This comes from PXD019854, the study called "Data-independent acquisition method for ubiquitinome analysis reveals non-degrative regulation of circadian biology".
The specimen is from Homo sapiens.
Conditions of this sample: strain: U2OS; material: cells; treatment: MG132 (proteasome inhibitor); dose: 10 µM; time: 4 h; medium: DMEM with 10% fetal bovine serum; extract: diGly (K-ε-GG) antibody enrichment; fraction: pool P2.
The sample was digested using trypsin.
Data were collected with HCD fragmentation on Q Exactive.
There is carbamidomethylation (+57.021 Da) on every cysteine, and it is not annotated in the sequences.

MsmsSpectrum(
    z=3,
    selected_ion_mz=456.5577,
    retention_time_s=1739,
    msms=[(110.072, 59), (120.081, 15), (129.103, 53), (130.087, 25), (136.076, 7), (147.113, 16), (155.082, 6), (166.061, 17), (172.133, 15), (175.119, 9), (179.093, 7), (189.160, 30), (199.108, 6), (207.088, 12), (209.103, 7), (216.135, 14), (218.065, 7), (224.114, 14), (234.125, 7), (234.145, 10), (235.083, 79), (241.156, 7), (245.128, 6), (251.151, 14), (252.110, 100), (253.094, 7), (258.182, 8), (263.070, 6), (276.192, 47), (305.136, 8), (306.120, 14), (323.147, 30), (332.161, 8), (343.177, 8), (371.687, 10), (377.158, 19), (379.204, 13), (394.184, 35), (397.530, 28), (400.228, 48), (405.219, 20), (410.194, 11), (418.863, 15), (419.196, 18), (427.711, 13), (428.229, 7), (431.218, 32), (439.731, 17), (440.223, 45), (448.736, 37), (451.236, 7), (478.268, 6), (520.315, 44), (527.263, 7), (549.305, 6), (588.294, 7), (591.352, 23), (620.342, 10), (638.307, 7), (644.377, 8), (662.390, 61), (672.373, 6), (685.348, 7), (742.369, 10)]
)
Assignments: 175.119 [y1+], 451.236 [y3+], 588.294 [y4+], 685.348 [y5+], 343.177 [y5++], 742.369 [y6+], 371.687 [y6++], 428.229 [y7++], 418.863 [y10+++], 251.151 [b2+], 110.072 [immonium H], 419.196 [y10+++ M+1]
Top candidate: LHDM[+15.9949]LGPHM[+31.9898]LR (tentative)
Measured neutral mass: 1366.651 Da